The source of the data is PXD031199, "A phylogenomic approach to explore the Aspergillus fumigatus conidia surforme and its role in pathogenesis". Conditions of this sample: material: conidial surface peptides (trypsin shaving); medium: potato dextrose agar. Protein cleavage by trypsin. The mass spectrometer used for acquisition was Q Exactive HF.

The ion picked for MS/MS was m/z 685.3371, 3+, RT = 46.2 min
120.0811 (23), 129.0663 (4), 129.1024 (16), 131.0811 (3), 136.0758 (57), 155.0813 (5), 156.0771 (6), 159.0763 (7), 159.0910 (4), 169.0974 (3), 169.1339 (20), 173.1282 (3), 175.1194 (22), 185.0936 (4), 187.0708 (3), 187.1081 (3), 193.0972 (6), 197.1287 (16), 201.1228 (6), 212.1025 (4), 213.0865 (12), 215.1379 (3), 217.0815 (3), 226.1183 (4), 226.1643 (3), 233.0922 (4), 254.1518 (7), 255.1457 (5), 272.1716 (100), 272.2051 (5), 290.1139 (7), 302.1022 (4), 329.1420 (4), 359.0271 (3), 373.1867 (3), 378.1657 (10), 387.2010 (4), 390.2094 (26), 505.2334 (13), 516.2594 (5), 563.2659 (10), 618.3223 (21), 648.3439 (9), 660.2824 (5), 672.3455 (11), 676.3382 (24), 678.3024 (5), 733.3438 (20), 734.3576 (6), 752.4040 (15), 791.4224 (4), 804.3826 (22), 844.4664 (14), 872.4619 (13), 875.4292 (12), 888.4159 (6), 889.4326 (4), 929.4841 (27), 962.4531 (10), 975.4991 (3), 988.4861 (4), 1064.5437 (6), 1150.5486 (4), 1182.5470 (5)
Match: NYREIPVGYSAADIDTNR - almost certain, 99%
Calculated mass: 2052.9865 Da | Share of listed intensity explained: 53% | Cleavages seen: 13 of 17 | Precursor neutral mass: 2052.989 Da | Stretches of unproven order: N1-E4, T16-N17
Assignments: {"internal SA-CO": 131.0811, "Imm-Y": 136.0758, "internal SA": 159.0763, "internal PV-CO": 169.1339, "y1": 175.1194, "internal AD": 187.0708, "internal PV": 197.1287, "internal DT": 217.0815, "internal PVG": 254.1518, "y3-NH3": 373.1867, "b6²⁺": 387.2010, "y3": 390.2094, "y4": 505.2334, "b4": 563.2659, "y5": 618.3223, "a5": 648.3439, "b5": 676.3382, "y6": 733.3438, "y7": 804.3826, "a7": 844.4664, "b7": 872.4619, "y8": 875.4292, "b8": 929.4841, "y9": 962.4531, "y11": 1182.5470}